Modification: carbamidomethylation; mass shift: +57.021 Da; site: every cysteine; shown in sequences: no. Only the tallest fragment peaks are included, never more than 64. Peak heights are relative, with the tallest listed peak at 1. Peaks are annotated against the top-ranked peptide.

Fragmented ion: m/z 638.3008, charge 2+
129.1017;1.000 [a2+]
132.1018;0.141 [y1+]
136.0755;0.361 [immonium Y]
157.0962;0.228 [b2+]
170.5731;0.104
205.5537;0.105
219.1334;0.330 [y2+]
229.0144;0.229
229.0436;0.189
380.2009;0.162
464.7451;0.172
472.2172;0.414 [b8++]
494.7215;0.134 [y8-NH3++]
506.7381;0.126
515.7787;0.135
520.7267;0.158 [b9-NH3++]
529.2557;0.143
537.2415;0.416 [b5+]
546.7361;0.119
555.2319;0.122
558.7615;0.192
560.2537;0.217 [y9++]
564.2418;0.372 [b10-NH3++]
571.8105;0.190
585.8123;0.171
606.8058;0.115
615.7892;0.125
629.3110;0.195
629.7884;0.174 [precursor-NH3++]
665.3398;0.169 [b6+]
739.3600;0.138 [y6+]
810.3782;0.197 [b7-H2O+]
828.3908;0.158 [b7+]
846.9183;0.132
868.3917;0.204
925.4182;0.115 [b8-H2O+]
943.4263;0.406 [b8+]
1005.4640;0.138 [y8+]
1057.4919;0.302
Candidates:
1. GVNHEKYDNSL, 99%
Mods: none
Elemental formula: C54H82N16O20
Monoisotopic mass: 1274.5891 Da
Precursor mass error: -1.6 ppm
Share of listed intensity explained: 62%
Protein's organism: Homo sapiens
Neutral mass: 1274.587 Da
Stretches of unproven order: G1-V2, H4-E5

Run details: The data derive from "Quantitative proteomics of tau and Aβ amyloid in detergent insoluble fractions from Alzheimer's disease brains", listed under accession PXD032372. In terms of species, the sample is from Homo sapiens. Sarkosyl-insoluble pellets from frontal cortex of Alzheimer's disease brains were analysed by quantitative proteomics to measure amyloid-beta and tau peptides and their modifications. All runs are from AD brains; there is no control group. Recorded for this sample: material: frontal cortex; clinical group: Alzheimer's disease. Proteins were proteolysed with Lys-N. For these measurements the instrument was Orbitrap Eclipse and fragmentation was done by HCD.